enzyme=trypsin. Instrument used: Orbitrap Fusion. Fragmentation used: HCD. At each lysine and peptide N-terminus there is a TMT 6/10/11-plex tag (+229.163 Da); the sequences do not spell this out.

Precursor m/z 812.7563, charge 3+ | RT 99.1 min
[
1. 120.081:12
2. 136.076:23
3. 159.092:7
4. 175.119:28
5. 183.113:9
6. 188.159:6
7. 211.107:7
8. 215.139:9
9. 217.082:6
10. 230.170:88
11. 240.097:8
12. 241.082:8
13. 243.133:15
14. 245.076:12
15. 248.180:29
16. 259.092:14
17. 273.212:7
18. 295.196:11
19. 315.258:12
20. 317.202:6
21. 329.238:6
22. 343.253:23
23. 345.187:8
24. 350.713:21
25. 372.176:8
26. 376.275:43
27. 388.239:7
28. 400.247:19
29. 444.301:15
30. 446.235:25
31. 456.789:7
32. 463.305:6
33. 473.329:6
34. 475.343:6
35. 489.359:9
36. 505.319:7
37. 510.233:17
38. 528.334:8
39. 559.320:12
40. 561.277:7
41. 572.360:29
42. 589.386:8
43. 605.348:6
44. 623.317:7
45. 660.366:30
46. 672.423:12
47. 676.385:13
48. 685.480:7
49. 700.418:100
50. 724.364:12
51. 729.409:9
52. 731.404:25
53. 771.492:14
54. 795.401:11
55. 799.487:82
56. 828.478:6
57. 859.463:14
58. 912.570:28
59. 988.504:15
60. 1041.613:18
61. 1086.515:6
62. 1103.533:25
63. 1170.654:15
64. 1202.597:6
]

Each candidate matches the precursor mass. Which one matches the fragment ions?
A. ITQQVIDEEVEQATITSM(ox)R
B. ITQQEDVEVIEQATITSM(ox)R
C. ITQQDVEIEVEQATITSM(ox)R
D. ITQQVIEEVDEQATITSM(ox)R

Answer: D (ITQQVIEEVDEQATITSM(ox)R). Counting the matched b and y ions gives 11 for A, 9 for B, 9 for C and 13 for D.

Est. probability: 0.99
Fragment assignments:
y1: 175.119
cleaved tag: 230.170
a1: 315.258
b1: 343.253
y3-CH4SO: 345.187
internal-IEE: 372.176
b2: 444.301
y4-CH4SO: 446.235
y4: 510.233
y5-CH4SO: 559.320
b3: 572.360
y5: 623.317
y6-CH4SO: 660.366
a4: 672.423
b4: 700.418
y6: 724.364
y7-CH4SO: 731.404
a5: 771.492
y7: 795.401
b5: 799.487
y8-CH4SO: 859.463
b6: 912.570
y9-CH4SO: 988.504
b7: 1041.613
y10-CH4SO: 1103.533
b8: 1170.654
y11-CH4SO: 1202.597